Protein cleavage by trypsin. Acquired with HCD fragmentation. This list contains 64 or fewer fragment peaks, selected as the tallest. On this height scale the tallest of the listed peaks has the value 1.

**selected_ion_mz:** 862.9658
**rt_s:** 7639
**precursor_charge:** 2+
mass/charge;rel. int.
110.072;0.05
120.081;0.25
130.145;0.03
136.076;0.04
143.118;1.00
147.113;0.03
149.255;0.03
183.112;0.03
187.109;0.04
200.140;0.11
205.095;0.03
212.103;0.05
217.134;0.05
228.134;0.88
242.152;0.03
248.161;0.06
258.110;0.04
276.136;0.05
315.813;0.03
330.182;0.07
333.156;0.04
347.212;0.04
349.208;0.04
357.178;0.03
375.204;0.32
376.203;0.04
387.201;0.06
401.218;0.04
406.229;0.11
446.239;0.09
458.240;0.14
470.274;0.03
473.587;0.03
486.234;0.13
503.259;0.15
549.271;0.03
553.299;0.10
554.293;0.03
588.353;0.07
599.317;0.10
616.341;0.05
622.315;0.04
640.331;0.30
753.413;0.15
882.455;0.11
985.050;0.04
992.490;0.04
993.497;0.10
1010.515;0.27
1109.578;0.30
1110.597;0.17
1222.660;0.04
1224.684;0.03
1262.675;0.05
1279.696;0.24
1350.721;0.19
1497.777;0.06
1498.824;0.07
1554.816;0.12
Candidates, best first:
1. [Carbamidomethyl]-LGFAGLVQEISFGTTK | 0.80
Measured neutral mass: 1723.917 Da
Marked peaks:
143.118: a1
228.134: b2
375.204: b3
640.331: y6
1109.578: y10
1010.515: y9
120.081: immonium F
1279.696: y12
1350.721: y13
753.413: y7
503.259: b5
1554.816: y15
406.229: y4
882.455: y8
200.140: a2
553.299: y5
993.497: y9-NH3
446.239: b4
588.353: a6
1497.777: y14
248.161: y2
616.341: b6
276.136: int GFA
1262.675: y12-NH3
622.315: y6-H2O
1222.660: y11
349.208: y3
347.212: a3
258.110: int QE
333.156: int GFAG
992.490: y9-H2O
147.113: y1
357.178: int VQE
205.095: int GF